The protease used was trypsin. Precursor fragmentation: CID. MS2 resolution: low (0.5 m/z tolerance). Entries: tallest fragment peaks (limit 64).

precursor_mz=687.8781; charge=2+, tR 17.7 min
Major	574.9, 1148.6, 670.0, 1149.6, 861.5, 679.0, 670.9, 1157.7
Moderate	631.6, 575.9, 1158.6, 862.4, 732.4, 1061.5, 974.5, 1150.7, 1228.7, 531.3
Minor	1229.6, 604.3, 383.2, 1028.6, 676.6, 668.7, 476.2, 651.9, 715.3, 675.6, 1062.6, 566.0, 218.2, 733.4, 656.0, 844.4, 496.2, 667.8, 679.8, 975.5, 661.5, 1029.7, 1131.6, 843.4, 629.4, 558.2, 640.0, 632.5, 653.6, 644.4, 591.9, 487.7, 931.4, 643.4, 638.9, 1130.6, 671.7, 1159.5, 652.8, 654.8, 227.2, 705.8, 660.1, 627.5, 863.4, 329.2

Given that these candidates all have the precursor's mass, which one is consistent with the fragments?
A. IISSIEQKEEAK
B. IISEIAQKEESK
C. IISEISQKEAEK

Candidate A. The counts of b and y ions that match are 17 for A, 8 for B and 12 for C.

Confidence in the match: 0.99
Matched peaks: 574.9 (y10^2), 1148.6 (y10), 1149.6 (y10 M+1), 861.5 (y7), 679.0 (precursor-H2O^2), 1157.7 (b10), 631.6 (y11^2), 1158.6 (b10 M+1), 862.4 (y7 M+1), 732.4 (y6), 1061.5 (y9), 974.5 (y8), 1228.7 (b11), 531.3 (y9^2), 1229.6 (b11 M+1), 604.3 (y5), 383.2 (b4-H2O), 1028.6 (b9), 476.2 (y4), 715.3 (y6-NH3), 1062.6 (y9 M+1), 218.2 (y2), 733.4 (y6 M+1), 844.4 (y7-NH3), 975.5 (y8 M+1), 1029.7 (b9 M+1), 1131.6 (y10-NH3), 843.4 (y7-H2O), 643.4 (b6), 1130.6 (y10-H2O), 227.2 (b2), 329.2 (y3-H2O)